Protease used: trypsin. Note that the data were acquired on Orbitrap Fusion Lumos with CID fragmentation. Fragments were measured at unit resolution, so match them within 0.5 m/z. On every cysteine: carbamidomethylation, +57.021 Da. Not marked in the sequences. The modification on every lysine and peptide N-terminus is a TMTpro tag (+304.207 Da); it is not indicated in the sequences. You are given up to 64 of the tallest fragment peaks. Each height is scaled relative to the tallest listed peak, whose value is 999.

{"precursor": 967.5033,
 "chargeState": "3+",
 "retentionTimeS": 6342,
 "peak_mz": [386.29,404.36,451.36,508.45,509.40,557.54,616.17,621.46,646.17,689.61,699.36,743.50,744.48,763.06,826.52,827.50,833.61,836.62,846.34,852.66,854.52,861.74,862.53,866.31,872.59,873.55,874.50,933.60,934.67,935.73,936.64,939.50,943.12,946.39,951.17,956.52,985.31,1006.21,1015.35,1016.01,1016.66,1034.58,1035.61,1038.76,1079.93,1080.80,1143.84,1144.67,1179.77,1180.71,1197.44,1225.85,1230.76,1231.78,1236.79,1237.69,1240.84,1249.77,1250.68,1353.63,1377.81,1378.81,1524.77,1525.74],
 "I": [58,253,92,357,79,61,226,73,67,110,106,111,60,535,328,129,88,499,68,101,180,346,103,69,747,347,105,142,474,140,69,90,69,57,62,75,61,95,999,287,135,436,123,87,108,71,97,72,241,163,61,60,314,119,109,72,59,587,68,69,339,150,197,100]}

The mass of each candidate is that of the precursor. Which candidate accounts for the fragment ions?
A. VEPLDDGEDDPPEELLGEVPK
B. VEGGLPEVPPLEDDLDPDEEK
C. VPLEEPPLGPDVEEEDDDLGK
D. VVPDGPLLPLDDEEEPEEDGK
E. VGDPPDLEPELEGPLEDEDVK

Selected: C, VPLEEPPLGPDVEEEDDDLGK.

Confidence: near certain
Fragment assignments: 451.36 -> y1+, 508.45 -> y2+, 621.46 -> y3+, 1353.63 -> y9+, 861.74 -> y13++, 1015.35 -> y16++, 1079.93 -> y17++, 404.36 -> b1+, 743.50 -> b4+, 872.59 -> b5+, 1179.77 -> b8+, 1236.79 -> b9+, 1197.44 -> b19++, 1225.85 -> b20++, 852.66 -> y13-H2O++, 1006.21 -> y16-H2O++, 854.52 -> b5-H2O+, 1016.66 -> b16-H2O++, 1038.76 -> a7+, 509.40 -> y2+ iso1, 744.48 -> b4+ iso1, 873.55 -> b5+ iso1, 1180.71 -> b8+ iso1, 1237.69 -> b9+ iso1